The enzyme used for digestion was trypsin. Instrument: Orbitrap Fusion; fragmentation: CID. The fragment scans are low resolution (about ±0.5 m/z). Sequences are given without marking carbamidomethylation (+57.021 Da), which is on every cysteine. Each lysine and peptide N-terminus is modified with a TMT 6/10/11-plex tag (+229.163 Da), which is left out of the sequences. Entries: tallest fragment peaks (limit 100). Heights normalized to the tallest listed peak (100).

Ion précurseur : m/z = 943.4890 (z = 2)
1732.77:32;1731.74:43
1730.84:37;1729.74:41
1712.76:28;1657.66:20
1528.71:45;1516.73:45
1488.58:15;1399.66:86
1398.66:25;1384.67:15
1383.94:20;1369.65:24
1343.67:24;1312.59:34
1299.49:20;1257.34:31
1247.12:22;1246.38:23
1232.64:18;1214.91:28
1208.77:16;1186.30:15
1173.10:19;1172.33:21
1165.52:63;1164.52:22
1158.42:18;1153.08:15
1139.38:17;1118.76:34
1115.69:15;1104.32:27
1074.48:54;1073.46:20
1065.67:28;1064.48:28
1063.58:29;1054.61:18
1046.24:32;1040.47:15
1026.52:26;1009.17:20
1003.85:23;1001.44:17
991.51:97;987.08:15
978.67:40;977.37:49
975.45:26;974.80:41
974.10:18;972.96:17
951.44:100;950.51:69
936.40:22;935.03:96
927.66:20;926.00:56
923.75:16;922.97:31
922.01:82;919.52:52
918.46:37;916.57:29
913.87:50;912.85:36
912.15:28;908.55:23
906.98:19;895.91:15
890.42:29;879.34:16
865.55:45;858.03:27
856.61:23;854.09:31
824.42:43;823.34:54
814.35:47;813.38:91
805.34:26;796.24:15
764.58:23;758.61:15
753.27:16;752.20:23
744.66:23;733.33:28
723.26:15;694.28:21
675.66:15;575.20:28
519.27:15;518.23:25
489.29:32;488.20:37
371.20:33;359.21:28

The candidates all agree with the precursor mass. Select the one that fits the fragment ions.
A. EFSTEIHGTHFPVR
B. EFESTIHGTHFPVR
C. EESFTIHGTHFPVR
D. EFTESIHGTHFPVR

Answer: C
A count of matched b and y ions gives 13 for A, 13 for B, 16 for C and 12 for D.

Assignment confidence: confident, 99%
Ion assignments:
813.38 y7
950.51 y8
823.34 b5
814.35 y7 isotope
918.46 b6-H2O
488.20 b2
371.20 y3
1063.58 y9
359.21 b1
575.20 b3
805.34 b5-H2O
518.23 y4
1398.66 y12
908.55 a6
764.58 y13 2+
936.40 b6
1164.52 y10
694.28 a4
1073.46 b7